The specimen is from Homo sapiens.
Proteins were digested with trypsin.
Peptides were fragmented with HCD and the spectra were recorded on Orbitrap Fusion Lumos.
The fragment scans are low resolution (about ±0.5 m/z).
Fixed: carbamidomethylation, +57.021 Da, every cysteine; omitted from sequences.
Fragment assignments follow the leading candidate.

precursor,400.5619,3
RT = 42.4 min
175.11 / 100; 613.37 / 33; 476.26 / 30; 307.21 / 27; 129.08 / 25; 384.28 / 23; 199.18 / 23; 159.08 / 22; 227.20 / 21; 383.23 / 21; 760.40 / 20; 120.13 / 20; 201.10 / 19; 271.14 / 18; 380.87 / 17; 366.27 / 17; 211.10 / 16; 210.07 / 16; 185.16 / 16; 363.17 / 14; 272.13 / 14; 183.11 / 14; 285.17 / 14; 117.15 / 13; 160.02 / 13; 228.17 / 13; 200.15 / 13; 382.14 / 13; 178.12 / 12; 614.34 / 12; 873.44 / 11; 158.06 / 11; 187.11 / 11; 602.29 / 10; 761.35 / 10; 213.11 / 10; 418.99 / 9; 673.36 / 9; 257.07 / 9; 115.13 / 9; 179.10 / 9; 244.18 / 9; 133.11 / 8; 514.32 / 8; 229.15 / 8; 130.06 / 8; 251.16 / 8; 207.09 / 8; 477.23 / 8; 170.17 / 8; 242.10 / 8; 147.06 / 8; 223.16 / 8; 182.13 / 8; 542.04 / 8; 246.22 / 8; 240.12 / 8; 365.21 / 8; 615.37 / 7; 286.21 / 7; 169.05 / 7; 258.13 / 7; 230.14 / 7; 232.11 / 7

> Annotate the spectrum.
175.11 (y1), 232.11 (y2), 363.17 (y3), 182.13 (y3++), 476.26 (y4), 613.37 (y5), 307.21 (y5++), 760.40 (y6), 380.87 (y6++), 873.44 (y7), 158.06 (y1-NH3), 210.07 (b2-H2O), 211.10 (b2-NH3), 285.17 (b5-H2O++), 120.13 (immonium F), 477.23 (y4 M+1), 614.34 (y5 M+1), 761.35 (y6 M+1)

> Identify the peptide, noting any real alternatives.
#1 VQVLFHIMGR 99%